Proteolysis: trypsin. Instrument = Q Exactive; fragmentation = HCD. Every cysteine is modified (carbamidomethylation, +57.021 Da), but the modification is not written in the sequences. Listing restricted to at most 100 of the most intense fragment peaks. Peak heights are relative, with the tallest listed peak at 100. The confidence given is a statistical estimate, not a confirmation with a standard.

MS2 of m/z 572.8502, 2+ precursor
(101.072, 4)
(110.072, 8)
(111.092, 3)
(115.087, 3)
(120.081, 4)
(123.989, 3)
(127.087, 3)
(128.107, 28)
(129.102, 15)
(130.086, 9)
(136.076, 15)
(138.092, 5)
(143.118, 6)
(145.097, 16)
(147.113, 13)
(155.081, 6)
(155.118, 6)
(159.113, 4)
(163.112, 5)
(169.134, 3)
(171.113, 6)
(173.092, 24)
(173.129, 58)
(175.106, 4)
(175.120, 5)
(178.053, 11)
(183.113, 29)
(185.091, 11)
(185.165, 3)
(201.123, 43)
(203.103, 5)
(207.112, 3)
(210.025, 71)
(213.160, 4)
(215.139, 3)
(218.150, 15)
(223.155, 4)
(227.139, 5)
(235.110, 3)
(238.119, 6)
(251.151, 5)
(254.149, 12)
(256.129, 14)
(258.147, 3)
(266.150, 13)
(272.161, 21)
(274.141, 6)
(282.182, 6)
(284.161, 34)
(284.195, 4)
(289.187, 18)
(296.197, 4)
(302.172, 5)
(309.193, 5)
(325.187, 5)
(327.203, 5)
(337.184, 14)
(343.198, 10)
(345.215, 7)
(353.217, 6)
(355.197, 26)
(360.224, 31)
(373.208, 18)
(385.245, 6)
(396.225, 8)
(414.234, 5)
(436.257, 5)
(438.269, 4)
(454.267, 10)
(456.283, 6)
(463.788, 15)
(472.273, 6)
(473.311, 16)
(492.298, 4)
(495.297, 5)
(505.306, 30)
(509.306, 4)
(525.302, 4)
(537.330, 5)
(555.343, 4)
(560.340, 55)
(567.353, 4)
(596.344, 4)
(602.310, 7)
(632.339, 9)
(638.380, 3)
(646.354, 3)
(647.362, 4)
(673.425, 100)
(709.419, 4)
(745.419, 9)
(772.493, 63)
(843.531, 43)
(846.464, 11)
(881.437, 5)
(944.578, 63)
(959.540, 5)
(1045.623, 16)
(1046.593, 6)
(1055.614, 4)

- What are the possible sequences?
  #1 VTTAVLSIAAAK [99%]

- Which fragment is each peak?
  147.113 [y1], 218.150 [y2], 289.187 [y3], 360.224 [y4], 473.311 [y5], 560.340 [y6], 673.425 [y7], 772.493 [y8], 843.531 [y9], 944.578 [y10], 1045.623 [y11], 201.123 [b2], 302.172 [b3], 373.208 [b4], 472.273 [b5], 129.102 [y1-H2O], 130.086 [y1-NH3], 272.161 [y3-NH3], 343.198 [y4-NH3], 456.283 [y5-NH3], 463.788 [y10-H2O^2], 183.113 [b2-H2O], 284.161 [b3-H2O], 355.197 [b4-H2O], 454.267 [b5-H2O], 567.353 [b6-H2O], 173.129 [a2], 345.215 [a4], 143.118 [int AV-CO], 145.097 [int TA-CO], 155.081 [int TA-H2O], 171.113 [int AV], 173.092 [int TA], 185.091 [int TT-H2O], 185.165 [int VL-CO], 203.103 [int TT], 213.160 [int VL], 256.129 [int TTA-H2O], 274.141 [int TTA], 284.195 [int AVL], 327.203 [int IAAA], 385.245 [int TAVL]

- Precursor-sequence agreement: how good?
  The theoretical m/z is 572.8504, which gives an error of -0.4 ppm.